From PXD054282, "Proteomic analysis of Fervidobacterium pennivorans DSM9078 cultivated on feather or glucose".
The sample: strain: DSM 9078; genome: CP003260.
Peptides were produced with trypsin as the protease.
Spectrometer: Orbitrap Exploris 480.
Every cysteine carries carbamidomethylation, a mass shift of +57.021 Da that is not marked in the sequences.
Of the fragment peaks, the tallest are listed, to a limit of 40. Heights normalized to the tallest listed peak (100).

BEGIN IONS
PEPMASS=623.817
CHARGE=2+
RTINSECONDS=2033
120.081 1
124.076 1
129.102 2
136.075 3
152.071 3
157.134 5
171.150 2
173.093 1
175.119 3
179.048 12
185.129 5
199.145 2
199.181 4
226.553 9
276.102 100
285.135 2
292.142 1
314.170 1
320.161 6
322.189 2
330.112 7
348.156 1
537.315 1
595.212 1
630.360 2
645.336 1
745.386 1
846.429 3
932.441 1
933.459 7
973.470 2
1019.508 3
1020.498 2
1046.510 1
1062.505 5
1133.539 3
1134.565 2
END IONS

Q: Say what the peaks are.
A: y(1) +R at 175.119, y(5) at 630.360, y(6) +D at 745.386, y(7) +T at 846.429, y(8) +S at 933.459, y(9) +E at 1062.505, y(10) +A at 1133.539, b(2) +LA at 185.129, b(3) +E at 314.170, a(2) at 157.134

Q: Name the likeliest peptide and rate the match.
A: LAESTDNELVR (99%)

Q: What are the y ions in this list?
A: y1, y5, y6, y7, y8, y9 and y10.